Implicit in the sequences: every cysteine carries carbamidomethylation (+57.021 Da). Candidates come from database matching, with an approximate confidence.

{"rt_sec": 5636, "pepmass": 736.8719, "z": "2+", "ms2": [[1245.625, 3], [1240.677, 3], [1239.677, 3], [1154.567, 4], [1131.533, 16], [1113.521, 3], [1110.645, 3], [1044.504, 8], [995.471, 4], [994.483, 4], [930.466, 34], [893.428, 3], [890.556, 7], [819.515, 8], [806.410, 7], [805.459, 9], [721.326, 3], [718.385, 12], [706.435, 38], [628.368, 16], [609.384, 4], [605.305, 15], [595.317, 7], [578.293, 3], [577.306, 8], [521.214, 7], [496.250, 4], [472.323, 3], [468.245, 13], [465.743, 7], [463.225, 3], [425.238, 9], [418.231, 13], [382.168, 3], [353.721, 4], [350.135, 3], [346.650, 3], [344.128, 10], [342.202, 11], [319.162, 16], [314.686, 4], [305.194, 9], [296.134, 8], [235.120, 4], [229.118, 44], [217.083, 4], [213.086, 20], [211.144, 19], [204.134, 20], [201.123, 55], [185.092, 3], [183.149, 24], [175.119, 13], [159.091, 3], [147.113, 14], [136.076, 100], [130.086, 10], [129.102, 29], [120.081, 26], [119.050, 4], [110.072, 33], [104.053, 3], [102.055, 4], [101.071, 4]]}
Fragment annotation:
147.113: y(1)
468.245: y(4)
605.305: y(5)
718.385: y(6)
930.466: y(8)
465.743: y(8)^2
1044.504: y(9)
1131.533: y(10)
229.118: b(2)
342.202: b(3)
129.102: y(1)-H2O
130.086: y(1)-NH3
1113.521: y(10)-H2O
201.123: a(2)
185.092: internal PD-CO
213.086: internal PD
296.134: internal HGT
110.072: imm(H)
136.076: imm(Y)
Proposed peptide: DLISNPDIHGTYK
Estimated probability: 0.99
PTMs: none
Chemical formula: C65H101N17O22
Mass error: -1.0 ppm
Bonds covered: 8 of 12
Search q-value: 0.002
Protein: Pigment epithelium-derived factor (SERPINF1, Q95121)
Species: Bos taurus
Order taken from the database: D1-L2, P6-D7, G10-Y12

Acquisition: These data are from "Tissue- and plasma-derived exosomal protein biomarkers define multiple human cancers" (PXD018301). Species in the dataset: Homo sapiens and Mus musculus. The sample: material: exosomes from cell culture supernatant; extract: sequential ultracentrifugation, tryptic digest. Peptides were generated by digestion with trypsin. Tandem mass spectra were obtained by HCD.